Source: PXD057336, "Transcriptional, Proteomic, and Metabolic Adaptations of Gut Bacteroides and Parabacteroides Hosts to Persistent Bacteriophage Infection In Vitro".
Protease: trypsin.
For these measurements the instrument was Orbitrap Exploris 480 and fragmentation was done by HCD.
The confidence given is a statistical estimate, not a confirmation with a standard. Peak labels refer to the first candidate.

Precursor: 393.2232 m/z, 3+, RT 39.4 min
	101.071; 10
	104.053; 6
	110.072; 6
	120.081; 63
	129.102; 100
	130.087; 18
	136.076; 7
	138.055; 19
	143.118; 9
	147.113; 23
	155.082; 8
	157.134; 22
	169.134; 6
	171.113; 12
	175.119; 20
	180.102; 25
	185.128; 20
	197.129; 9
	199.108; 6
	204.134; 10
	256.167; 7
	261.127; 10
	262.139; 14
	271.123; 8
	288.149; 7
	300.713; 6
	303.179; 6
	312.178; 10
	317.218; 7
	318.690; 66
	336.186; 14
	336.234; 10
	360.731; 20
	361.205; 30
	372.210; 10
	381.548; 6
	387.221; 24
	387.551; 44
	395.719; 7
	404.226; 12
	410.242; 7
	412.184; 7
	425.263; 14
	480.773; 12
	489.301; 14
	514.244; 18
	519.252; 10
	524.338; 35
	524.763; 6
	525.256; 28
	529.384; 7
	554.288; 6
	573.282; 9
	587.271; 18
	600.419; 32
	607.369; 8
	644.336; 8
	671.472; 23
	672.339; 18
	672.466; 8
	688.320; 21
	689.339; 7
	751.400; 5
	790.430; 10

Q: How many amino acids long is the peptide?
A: 10 amino acid residues.

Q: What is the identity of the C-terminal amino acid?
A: It is lysine (K).

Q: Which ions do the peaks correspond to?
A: 147.113 = y(1)+ +K, 262.139 = y(2)+ +D, 361.205 = y(3)+ +V, 489.301 = y(4)+ +K, 318.690 = y(5)++ +F, 751.400 = y(6)+ +D, 129.102 = y(1)-H2O+, 130.087 = y(1)-NH3+, 410.242 = b(4)-NH3+, 672.339 = b(6)-NH3+, 101.071 = a(1)+, 387.221 = precursor-H2O+++, 387.551 = precursor-NH3+++, 120.081 = F immonium

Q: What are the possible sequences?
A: QGKIDFKVDK, 99%

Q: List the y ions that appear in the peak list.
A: y1, y2, y3, y4, y5 and y6.

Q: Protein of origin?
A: Large ribosomal subunit protein uL1 (rplA, Q8A466, Bacteroides thetaiotaomicron), residues 158 to 167 (other genes whose proteins hold it: 3).

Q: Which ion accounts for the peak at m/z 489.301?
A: The ion y(4)+ gives the peak at m/z 489.301; it corresponds to the last 4 residues (KVDK), charge 1+.